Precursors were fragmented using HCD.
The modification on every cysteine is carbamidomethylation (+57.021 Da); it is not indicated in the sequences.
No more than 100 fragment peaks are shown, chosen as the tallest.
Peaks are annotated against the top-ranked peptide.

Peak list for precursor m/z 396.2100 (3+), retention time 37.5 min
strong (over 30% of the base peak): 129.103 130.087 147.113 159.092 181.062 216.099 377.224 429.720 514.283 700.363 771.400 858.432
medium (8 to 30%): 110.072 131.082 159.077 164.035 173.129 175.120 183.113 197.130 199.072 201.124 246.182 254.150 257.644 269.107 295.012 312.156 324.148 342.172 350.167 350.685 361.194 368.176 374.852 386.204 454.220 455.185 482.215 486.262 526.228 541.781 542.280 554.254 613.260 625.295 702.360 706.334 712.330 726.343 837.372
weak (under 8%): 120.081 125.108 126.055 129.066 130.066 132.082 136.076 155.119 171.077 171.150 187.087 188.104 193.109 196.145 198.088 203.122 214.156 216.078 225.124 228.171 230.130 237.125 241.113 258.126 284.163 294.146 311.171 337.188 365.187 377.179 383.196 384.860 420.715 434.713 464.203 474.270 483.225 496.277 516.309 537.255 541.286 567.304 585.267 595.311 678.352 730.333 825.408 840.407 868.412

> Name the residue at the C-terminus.
Residue: lysine (K).

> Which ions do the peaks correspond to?
110.072 (immonium H), 129.103 (y1-18), 130.087 (y1-17), 131.082 (int. SA-28), 147.113 (y1), 159.077 (int. SA), 159.092 (immonium W), 173.129 (int. LS-28), 183.113 (int. LS-18), 188.104 (a2), 198.088 (b2-18), 199.072 (b2-17), 201.124 (int. LS), 216.099 (b2), 228.171 (y2-18), 230.130 (int. AW-28), 241.113 (int. HM-28), 246.182 (y2), 257.644 (y4^2), 258.126 (int. AW), 269.107 (int. HM), 311.171 (b3-18), 312.156 (b3-17), 324.148 (int. WH), 342.172 (y5-17^2), 350.685 (y5^2), 368.176 (int. HMV), 377.224 (y3), 386.204 (y6^2), 420.715 (y7-18^2), 429.720 (y7^2), 455.185 (int. WHM), 482.215 (int. SAWH), 486.262 (y8^2), 514.283 (y4), 526.228 (int. AWHM), 541.286 (y9-18^2), 541.781 (y9-17^2), 542.280 (y9-17^2+i), 554.254 (int. WHMV), 700.363 (y5), 771.400 (y6), 858.432 (y7)

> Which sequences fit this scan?
SQLSAWHMVK, 0.90